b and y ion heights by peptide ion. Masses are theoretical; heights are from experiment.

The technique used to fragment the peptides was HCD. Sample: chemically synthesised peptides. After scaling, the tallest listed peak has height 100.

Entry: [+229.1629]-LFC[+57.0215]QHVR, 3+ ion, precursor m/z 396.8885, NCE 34
175.119/50% [y1]
206.127/15% [y3(2+)]
274.187/41% [y2]
343.254/100% [b1]
350.171/2% [y5(2+)]
411.246/42% [y3]
423.706/2% [y6(2+)]
490.323/55% [b2]
539.305/14% [y4]
650.353/14% [b3]
699.336/10% [y5]
778.412/5% [b4]
846.404/7% [y6]

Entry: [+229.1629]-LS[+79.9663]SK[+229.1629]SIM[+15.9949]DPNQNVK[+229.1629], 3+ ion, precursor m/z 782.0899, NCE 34
343.254/22% [b1]
376.276/43% [y1]
464.774/15% [y6(2+)]
475.344/15% [y2]
477.775/9% [b4(2+)]
510.253/5% [b2]
521.291/5% [b5(2+)]
522.288/3% [y7(2+)]
577.833/9% [b6(2+)]
589.387/24% [y3]
651.351/11% [b7(2+)]
708.864/79% [b8(2+)]
717.446/13% [y4]
757.391/3% [b9(2+)]
831.489/5% [y5]
918.008/6% [y12(2+)]
928.541/100% [y6]
1043.568/4% [y7]
1190.604/2% [y8]

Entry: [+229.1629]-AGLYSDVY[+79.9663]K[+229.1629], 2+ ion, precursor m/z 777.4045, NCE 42
301.207/63% [b1]
358.229/100% [b2]
376.276/55% [y1]
471.313/71% [b3]
619.305/23% [y2]
634.376/27% [b4]
718.374/27% [y3]
721.408/10% [b5]
833.401/8% [y4]
836.435/62% [b6]
920.433/12% [y5]
935.504/11% [b7]
1083.496/7% [y6]
1178.533/2% [b8]
1196.580/3% [y7]
1253.602/4% [y8]